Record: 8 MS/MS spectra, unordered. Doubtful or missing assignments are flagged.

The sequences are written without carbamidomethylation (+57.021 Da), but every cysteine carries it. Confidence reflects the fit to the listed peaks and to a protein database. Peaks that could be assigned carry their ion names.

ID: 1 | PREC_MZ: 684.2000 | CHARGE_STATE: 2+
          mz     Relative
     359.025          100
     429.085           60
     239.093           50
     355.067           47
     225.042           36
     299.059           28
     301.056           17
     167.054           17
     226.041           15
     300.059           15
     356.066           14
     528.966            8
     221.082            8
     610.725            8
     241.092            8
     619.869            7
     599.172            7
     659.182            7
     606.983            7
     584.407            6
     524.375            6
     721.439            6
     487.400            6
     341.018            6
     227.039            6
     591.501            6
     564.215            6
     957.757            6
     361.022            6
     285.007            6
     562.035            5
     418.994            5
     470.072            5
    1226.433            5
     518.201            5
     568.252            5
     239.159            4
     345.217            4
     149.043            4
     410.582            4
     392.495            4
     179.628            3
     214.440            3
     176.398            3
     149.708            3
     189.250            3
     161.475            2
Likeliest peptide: none found
Precursor neutral mass: 1366.385 Da

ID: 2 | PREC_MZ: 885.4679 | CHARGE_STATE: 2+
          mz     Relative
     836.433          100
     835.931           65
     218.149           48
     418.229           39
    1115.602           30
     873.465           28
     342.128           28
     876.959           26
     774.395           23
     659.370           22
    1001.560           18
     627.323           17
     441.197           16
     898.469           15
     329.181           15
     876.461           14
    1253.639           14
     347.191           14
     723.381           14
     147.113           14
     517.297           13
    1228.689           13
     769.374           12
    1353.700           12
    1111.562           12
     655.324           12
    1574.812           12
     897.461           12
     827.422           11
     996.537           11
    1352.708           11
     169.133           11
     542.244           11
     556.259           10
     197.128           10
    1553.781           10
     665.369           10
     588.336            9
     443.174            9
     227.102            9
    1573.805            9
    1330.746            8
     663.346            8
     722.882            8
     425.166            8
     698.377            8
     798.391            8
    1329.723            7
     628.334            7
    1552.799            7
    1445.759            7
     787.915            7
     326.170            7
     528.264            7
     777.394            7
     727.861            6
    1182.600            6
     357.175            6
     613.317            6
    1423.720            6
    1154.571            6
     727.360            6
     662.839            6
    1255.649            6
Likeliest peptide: none found
Precursor neutral mass: 1768.921 Da

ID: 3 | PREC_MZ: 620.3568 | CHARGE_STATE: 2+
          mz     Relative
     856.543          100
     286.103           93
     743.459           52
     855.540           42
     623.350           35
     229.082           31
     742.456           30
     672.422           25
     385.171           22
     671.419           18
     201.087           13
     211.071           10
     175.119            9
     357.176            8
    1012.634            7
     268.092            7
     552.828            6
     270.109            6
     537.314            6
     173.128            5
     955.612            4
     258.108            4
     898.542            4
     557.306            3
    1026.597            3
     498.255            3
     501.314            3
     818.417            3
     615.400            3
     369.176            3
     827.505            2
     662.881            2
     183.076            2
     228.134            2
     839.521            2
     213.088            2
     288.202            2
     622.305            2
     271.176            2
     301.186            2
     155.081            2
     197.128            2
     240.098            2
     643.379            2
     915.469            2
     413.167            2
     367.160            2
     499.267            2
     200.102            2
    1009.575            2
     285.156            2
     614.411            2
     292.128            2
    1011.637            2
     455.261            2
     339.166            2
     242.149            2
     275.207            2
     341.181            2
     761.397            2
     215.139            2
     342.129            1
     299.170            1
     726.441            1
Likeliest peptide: unassigned
Precursor neutral mass: 1238.699 Da

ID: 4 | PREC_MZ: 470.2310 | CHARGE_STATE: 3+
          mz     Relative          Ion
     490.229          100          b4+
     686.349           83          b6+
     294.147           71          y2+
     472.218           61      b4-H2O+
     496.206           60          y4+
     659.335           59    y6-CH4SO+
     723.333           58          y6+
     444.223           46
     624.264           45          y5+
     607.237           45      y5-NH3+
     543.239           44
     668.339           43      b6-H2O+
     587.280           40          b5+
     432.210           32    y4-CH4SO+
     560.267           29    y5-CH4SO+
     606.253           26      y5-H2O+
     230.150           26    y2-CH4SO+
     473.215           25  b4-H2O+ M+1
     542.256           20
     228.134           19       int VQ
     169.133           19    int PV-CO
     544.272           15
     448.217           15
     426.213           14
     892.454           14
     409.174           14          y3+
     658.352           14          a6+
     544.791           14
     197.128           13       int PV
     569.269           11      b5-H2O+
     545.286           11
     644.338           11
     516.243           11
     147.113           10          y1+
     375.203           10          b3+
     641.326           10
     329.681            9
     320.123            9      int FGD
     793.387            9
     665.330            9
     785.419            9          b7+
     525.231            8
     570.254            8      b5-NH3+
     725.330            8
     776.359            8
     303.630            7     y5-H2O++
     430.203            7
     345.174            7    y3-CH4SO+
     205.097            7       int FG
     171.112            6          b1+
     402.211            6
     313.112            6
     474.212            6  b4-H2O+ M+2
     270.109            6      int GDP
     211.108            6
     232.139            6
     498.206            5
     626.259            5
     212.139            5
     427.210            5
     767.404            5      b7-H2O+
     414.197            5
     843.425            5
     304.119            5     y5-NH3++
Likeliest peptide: [+42.0106]-KFGDPVVQSDM[+15.9949]K
How sure: 70%
Lower-ranked matches: K[+42.0106]FGDPVVQSDM[+15.9949]K - 25%
Precursor neutral mass: 1407.671 Da

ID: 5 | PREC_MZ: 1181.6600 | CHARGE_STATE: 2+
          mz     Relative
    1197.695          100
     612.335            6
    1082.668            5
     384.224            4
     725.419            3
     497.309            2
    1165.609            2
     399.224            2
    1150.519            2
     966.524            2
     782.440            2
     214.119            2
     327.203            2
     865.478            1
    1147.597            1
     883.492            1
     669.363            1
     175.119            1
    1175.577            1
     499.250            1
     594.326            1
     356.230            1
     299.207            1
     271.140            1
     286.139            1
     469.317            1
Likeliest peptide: none found
Precursor neutral mass: 2361.305 Da

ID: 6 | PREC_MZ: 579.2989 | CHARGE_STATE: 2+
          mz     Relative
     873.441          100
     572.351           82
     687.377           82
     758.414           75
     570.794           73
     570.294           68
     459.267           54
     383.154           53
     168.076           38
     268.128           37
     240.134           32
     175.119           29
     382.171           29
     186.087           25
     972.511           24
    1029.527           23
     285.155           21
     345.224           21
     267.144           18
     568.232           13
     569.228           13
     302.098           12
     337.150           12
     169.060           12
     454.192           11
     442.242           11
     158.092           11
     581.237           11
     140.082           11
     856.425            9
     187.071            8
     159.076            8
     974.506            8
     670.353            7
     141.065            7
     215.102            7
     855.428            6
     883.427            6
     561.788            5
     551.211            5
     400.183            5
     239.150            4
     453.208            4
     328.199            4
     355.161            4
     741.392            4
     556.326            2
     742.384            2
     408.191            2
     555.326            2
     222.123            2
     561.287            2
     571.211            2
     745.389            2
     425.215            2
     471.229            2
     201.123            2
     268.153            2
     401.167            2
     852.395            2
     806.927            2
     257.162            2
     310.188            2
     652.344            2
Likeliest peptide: no peptide assigned
Precursor neutral mass: 1156.583 Da

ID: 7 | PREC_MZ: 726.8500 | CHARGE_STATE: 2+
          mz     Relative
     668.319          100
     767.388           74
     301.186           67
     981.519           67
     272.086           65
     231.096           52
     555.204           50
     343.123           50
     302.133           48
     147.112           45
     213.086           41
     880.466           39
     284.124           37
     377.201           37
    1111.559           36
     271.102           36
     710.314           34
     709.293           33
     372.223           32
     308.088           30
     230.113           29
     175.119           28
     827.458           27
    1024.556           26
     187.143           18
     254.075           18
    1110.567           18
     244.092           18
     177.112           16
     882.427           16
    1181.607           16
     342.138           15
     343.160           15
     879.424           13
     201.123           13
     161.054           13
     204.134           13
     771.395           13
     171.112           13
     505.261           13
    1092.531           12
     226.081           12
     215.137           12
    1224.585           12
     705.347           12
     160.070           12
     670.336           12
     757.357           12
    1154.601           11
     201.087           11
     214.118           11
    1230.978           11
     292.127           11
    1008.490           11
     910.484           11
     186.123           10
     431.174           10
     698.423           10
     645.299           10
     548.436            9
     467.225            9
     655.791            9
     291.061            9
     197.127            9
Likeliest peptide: unknown
Precursor neutral mass: 1451.685 Da

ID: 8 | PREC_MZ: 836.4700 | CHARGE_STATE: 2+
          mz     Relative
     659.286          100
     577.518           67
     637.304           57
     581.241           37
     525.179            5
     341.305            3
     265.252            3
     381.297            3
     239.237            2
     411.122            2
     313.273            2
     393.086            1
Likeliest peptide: no reliable match
Precursor neutral mass: 1670.925 Da

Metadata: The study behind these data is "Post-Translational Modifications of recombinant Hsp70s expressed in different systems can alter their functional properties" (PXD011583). Instrument | Q Exactive.